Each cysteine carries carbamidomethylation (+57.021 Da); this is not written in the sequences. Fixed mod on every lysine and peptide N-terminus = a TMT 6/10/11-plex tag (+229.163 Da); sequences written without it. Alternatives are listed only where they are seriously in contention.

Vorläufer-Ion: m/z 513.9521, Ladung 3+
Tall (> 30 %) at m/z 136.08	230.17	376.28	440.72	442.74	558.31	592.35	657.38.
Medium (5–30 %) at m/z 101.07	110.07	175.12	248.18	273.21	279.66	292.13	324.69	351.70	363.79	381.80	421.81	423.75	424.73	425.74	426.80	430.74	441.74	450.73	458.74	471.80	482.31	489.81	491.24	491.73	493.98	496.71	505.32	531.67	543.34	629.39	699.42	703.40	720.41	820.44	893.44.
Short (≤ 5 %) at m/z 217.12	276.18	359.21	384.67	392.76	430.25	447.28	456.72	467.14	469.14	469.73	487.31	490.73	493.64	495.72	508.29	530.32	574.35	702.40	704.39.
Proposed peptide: EAQVYQSEK, probability 99%
Chemical formula: C62[13C]8H112N14[15N]2O22
Calculated monoisotopic mass: 1538.8346 Da
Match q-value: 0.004
Matched peaks: 101.07 (immonium Q), 136.08 (immonium Y), 230.17 (intact tag), 351.70 (y4-H2O^2), 359.21 (b1), 376.28 (y1), 430.25 (b2), 487.31 (y2-H2O), 505.32 (y2), 508.29 (p-NH3^3), 530.32 (a3), 558.31 (b3), 574.35 (y3-H2O), 592.35 (y3), 629.39 (a4), 657.38 (b4), 702.40 (y4-H2O), 720.41 (y4), 820.44 (b5)

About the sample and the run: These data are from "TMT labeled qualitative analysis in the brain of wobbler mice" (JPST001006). Taxon: Mus musculus. Brain proteins digested, TMT-labelled, pooled, high-pH reversed-phase fractionated; LC-MS/MS on Q Exactive. Sample details: material: brain; tmt mix: wobbler and wild type; fraction: 5. Proteins were proteolysed with trypsin. Mass spectrometer: Q Exactive.